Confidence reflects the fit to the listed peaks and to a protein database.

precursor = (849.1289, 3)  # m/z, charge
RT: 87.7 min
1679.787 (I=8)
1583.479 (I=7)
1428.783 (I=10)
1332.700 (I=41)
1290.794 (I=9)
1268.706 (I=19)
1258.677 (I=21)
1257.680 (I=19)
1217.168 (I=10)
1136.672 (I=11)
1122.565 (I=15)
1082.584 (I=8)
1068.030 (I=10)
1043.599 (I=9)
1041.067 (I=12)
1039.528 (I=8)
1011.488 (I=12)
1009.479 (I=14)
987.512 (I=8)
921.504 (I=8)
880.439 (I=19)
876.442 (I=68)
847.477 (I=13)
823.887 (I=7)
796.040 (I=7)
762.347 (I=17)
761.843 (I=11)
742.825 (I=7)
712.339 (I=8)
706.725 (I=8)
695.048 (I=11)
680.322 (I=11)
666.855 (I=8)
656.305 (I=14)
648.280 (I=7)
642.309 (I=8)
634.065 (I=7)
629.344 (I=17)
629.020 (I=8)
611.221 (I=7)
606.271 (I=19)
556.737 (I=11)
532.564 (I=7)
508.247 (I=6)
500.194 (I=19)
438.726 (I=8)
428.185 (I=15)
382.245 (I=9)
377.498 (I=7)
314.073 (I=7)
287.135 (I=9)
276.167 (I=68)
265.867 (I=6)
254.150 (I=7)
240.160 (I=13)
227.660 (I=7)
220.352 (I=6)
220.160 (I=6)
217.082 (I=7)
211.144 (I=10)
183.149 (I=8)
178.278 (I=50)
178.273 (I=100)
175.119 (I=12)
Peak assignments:
y1 +R	175.119
y5	680.322
y7 +SL	880.439
y8 +E	1009.479
y9 +I	1122.565
y11 +PL	1332.700
y11++	666.855
b3 +SQA	287.135
b10	987.512
y11-CH4SO	1268.706
b11-H2O	1082.584
Peptide matches:
- SQAINTSATILLPLIESLM(+15.99)VVC(+57.02)R - fairly high, 90%
Intensity explained: 17% | Order not fixed by the main ion series: S1-A3, I4-I10, P13-L14, S17-L18, M19-C22

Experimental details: Sampled organism(s): Saccharomyces cerevisiae. Conditions of this sample: run type: fraction series; material: purified MCM2-7 double hexamer-Sld3/Sld7 protein complex; treatment: BS3 crosslinking; dose: 5 mM BS3; extract: tryptic peptides, size exclusion enriched crosslinked peptides; fraction: SEC fraction 6. Digestion was done with trypsin. Instrument: Orbitrap Fusion Lumos.